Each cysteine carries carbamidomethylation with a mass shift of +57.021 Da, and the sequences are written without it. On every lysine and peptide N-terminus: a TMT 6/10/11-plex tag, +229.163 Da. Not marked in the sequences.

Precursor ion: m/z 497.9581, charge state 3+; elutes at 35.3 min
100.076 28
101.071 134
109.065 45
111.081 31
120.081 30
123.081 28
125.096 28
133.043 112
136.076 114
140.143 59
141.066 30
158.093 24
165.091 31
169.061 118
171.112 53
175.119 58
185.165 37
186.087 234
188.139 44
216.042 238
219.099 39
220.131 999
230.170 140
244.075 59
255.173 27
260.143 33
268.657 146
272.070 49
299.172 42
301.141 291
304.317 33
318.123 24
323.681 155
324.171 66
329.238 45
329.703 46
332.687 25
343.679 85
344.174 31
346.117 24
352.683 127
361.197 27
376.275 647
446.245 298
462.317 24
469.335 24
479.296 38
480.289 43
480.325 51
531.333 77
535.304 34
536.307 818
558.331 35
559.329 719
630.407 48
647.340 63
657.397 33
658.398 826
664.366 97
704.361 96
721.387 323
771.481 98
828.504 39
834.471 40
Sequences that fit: {"SEIVIGQCK": 0.99}
PTMs: only the fixed ones | Formula: C59[13C]8H116N14[15N]2O19S | Precursor mass error: -0.5 ppm | Share of listed intensity explained: 64% | Backbone bonds with an ion: 7 of 8 | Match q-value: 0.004 | From protein: Histidine-rich glycoprotein (HRG, P04196) | Protein positions: 98-106 | Protein's organism: Homo sapiens | Specificity: one end was not made by the enzyme
Marked peaks: [(101.071, "Imm-Q"), (133.043, "Imm-C(cam)"), (158.093, "GQ-CO internal"), (171.112, "IG internal"), (186.087, "GQ internal"), (230.170, "whole tag"), (260.143, "y2-NH3++"), (268.657, "y2++"), (299.172, "IGQ internal"), (324.171, "y3-NH3++"), (332.687, "y3++"), (346.117, "GQC internal"), (352.683, "y4-NH3++"), (361.197, "y4++"), (376.275, "y1+"), (446.245, "b2+"), (531.333, "a3+"), (536.307, "y2+"), (559.329, "b3+"), (630.407, "a4+"), (647.340, "y3-NH3+"), (658.398, "b4+"), (664.366, "y3+"), (704.361, "y4-NH3+"), (721.387, "y4+"), (771.481, "b5+"), (828.504, "b6+"), (834.471, "y5+")]

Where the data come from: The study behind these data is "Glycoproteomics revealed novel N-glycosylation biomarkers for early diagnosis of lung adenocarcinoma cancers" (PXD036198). The biological source of the sample is Homo sapiens. Experimental condition: material: blood plasma; extract: HILIC-enriched N-glycopeptides, deglycosylated with PNGase F; mixed groups: stage I lung adenocarcinoma and healthy controls. The proteins had been digested by trypsin. MS/MS on Q Exactive HF, fragmentation by HCD.